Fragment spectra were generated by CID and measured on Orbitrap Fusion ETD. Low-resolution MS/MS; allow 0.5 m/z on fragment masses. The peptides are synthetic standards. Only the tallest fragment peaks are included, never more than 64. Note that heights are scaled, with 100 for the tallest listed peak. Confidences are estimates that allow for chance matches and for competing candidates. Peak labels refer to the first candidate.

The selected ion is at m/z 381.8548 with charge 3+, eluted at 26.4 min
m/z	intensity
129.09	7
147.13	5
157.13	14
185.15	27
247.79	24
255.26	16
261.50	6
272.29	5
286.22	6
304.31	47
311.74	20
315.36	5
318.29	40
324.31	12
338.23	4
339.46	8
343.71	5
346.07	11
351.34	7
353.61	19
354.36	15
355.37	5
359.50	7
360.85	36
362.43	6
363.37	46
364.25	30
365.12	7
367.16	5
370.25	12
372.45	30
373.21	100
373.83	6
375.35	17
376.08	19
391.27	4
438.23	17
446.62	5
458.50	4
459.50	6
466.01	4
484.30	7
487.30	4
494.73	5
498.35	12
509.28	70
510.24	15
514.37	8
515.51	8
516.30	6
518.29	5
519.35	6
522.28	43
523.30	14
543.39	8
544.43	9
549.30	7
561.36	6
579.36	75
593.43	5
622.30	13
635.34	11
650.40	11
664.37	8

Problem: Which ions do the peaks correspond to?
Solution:
147.13: y1
255.26: y4²⁺
286.22: b2-H2O
304.31: b2
311.74: y5²⁺
318.29: b5²⁺
353.61: b6²⁺
375.35: b3
376.08: precursor-H2O³⁺
438.23: y3
509.28: y4
510.24: y4 isotope
522.28: b4
523.30: b4 isotope
622.30: y5
635.34: b5

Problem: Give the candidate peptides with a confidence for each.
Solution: M(ox)RAFLAC(cam)MK, confident

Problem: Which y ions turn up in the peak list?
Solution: y1, y3, y4 and y5.

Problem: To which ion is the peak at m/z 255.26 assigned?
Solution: m/z 255.26 is assigned as y4²⁺, that is, the last 4 residues (ACMK), charge 2+.

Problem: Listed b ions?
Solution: b2, b3, b4, b5 and b6.